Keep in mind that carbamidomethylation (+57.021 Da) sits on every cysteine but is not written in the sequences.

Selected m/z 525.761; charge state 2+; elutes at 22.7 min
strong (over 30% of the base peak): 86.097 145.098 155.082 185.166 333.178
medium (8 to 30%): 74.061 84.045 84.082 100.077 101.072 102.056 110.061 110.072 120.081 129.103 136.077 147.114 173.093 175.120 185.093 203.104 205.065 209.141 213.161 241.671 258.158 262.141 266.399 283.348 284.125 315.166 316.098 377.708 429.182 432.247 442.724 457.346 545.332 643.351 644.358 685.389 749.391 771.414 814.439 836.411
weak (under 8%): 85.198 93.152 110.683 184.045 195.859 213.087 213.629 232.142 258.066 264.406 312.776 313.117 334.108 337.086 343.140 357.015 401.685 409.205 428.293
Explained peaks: y1 at 147.114, y2 at 262.141, y3 at 333.178, y4 at 432.247, y5 at 545.332, y7 at 749.391, b2 at 173.093, y1-H2O at 129.103, y3-H2O at 315.166, y7-CH4SO at 685.389, y8-CH4SO at 814.439, b2-H2O at 155.082, b3-H2O at 284.125, a2 at 145.098, internal EGM(ox)-H2O at 316.098, internal EGM(ox) at 334.108, immonium T at 74.061, immonium E-H2O at 84.045, immonium K-NH3 at 84.082, immonium L/I at 86.097, immonium E at 102.056
Top hit: ATEGM(ox)IVADK
Match probability: 99%
Alternatives: -
Molecular formula: C43H75N11O17S; Calculated mass: 1049.5063 Da; Observed mass: 1049.507 Da

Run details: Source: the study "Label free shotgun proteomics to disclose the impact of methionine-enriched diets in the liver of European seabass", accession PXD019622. The sample originates from Dicentrarchus labrax. Experimental condition: material: liver; time: 85 days of feeding. The sample was digested using trypsin. MS instrument: Q Exactive.